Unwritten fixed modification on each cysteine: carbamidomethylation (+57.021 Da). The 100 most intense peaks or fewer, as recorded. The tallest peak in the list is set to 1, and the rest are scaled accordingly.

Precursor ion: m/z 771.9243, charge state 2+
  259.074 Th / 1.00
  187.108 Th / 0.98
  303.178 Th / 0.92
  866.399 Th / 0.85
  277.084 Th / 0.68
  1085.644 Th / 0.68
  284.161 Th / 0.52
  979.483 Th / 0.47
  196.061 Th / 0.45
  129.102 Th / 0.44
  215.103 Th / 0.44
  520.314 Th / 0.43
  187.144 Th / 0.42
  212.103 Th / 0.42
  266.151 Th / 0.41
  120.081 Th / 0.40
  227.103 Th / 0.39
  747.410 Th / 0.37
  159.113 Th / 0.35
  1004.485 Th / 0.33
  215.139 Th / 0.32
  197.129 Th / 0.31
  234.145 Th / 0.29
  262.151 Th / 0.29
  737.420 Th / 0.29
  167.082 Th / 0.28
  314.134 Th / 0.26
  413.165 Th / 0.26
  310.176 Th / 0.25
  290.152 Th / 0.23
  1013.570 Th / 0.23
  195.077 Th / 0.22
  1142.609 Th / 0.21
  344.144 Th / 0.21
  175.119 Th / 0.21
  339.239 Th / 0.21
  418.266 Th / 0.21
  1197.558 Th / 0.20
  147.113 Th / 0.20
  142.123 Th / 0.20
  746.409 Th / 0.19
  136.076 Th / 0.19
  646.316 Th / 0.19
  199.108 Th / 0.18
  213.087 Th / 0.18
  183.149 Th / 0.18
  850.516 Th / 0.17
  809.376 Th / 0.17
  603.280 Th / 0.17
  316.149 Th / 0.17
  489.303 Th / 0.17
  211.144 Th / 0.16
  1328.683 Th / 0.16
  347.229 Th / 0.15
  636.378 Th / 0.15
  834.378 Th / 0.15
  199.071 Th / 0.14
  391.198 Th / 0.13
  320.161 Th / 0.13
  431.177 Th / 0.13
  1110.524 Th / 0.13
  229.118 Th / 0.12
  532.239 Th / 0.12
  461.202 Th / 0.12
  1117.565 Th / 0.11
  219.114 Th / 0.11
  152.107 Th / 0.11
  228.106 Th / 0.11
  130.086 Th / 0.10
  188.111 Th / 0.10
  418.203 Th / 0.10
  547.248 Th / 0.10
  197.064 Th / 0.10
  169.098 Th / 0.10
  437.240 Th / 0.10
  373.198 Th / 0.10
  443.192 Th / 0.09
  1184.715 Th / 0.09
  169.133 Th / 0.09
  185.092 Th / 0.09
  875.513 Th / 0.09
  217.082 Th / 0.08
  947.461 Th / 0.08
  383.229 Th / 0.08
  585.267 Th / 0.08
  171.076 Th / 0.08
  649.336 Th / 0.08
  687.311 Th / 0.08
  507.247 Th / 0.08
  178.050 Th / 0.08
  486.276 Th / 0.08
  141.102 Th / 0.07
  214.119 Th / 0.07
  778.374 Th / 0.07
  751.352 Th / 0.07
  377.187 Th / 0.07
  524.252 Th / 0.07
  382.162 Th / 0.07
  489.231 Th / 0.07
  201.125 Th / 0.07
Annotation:
147.113 → y1 +K
234.145 → y2 +S
347.229 → y3 +I
418.266 → y4 +A
489.303 → y5 +A
636.378 → y6 +F
737.420 → y7 +T
1013.570 → y9 +YL
1142.609 → y10 +E
215.139 → b2 +LT
129.102 → y1-H2O
130.086 → y1-NH3
197.129 → b2-H2O
284.161 → b3-H2O
383.229 → b4-H2O
187.144 → a2
290.152 → int. FAA
316.149 → int. SVE
320.161 → int. TFA
391.198 → int. TFAA
507.247 → int. EYLT
120.081 → F immonium
136.076 → Y immonium
ID: LTSVEYLTFAAISK
Posterior probability: 50%
Other contenders: ITSVEYLTFAAISK, 50%
Precursor neutral mass: 1541.834 Da

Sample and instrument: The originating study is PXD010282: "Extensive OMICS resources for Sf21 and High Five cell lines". Species listed for the study: Spodoptera frugiperda and Trichoplusia ni. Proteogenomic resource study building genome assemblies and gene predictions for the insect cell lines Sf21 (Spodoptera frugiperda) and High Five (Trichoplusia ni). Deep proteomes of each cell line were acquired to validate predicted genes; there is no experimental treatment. Sample details: strain: Sf21; material: cells; extract: tryptic peptides, high pH reversed-phase prefractionated; method: MaxQuant Andromeda peak list, HCD FTMS. Proteolytic enzyme: trypsin. Note that fragments of known charge are reported as if singly charged.